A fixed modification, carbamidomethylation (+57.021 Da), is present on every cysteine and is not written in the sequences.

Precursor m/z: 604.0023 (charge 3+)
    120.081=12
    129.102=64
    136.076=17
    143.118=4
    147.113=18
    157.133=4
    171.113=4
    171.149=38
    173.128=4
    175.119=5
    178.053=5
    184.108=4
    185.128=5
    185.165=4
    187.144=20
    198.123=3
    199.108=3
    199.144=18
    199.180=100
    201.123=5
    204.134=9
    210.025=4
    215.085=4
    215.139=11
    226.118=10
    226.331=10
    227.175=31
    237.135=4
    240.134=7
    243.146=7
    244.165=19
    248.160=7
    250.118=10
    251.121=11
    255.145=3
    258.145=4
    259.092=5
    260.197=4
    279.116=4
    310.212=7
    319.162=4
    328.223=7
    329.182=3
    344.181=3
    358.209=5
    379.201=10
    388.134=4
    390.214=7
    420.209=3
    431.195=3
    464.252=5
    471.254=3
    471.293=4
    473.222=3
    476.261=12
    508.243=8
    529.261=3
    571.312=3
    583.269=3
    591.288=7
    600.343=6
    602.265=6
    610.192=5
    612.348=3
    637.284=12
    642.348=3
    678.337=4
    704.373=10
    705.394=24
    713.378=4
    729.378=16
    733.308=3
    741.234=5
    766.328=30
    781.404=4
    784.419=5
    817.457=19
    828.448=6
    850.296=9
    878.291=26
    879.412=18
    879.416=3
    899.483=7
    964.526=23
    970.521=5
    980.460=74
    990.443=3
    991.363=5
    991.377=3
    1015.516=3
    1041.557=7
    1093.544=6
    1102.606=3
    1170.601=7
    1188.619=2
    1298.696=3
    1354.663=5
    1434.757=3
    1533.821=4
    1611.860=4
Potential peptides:
* VVIAEKEAAAVEELNPK	0.99
Calculated mass: 1808.9884 Da | Matched intensity: 22% | Bonds covered: 12 of 16 | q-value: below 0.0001 | Protein match: Nucleosome assembly protein 1-like 4 (Nap1l4, Q5U2Z3) | Precursor neutral mass: 1808.985 Da | Order taken from the database: I3-E5
Assignments:
- 129.102: y1-H2O
- 147.113: y1
- 171.149: a2
- 199.144: b2
- 244.165: y2
- 358.209: y3
- 471.293: y4
- 729.378: y6
- 828.448: y7
- 899.483: y8
- 970.521: y9
- 1041.557: y10
- 1170.601: y11
- 1298.696: y12
- 1611.860: y15
Apparently also in the isolation window: LITLEEEMTK (2+), giving b2 227.175, y2 248.160, b3 328.223, y3 379.201, y4 508.243, y5 637.284, y6 766.328, y7 879.412, y8 980.460, y9 1093.544

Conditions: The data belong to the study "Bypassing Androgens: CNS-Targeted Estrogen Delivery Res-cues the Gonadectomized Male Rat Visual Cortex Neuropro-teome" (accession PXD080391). The sample originates from Rattus norvegicus. Recorded for this sample: strain: Brown Norway; material: visual cortex. Digestion: trypsin. MS/MS acquired on Orbitrap Exploris 480.